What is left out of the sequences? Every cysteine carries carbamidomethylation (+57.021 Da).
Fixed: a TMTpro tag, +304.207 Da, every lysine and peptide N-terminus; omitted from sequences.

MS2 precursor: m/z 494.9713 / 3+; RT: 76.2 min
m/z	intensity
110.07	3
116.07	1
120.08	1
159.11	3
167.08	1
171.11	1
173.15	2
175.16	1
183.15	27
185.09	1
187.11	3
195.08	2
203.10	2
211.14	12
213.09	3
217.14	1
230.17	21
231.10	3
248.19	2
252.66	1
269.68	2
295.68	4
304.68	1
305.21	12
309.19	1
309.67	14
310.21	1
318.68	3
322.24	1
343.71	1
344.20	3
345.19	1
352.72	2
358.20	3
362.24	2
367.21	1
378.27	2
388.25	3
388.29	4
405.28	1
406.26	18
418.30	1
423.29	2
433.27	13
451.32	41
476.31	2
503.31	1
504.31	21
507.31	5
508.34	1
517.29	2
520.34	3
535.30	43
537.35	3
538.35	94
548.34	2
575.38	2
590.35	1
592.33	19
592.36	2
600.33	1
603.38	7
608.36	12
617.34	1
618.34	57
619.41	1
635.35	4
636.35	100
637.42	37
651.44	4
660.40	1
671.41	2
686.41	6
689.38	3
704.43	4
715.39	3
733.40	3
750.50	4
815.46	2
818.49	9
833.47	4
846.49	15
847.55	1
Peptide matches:
1. TETPIVSK: 99%
PTMs: only the fixed ones; Formula: C54[13C]14H117N11[15N]4O20; Calculated mass: 1481.8950 Da; Error: -2.0 ppm; Matched intensity: 73%; Bonds covered: 7 of 7; Organism: Homo sapiens
Marked peaks: 636.35: b3, 538.35: y2, 618.34: b3-H2O, 535.30: b2, 451.32: y1, 637.42: y3, 183.15: int PI-CO, 406.26: b1, 846.49: b5, 608.36: a3, 305.21: intact tag, 211.14: int PI, 818.49: a5, 507.31: a2, 750.50: y4, 715.39: b4-H2O, 159.11: int VS-CO, 231.10: int ET, 213.09: int ET-H2O, 520.34: y2-H2O, 733.40: b4, 187.11: int VS, 269.68: y2 2+, 517.29: b2-H2O, 203.10: int ET-CO, 378.27: a1, 619.41: y3-H2O, 310.21: y3-H2O 2+, 847.55: y5

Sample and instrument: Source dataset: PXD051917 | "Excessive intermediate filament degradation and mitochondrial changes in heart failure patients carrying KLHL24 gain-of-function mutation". Sample organism: Homo sapiens. enzyme=trypsin. Spectra from Orbitrap Exploris 480, fragmentation method HCD.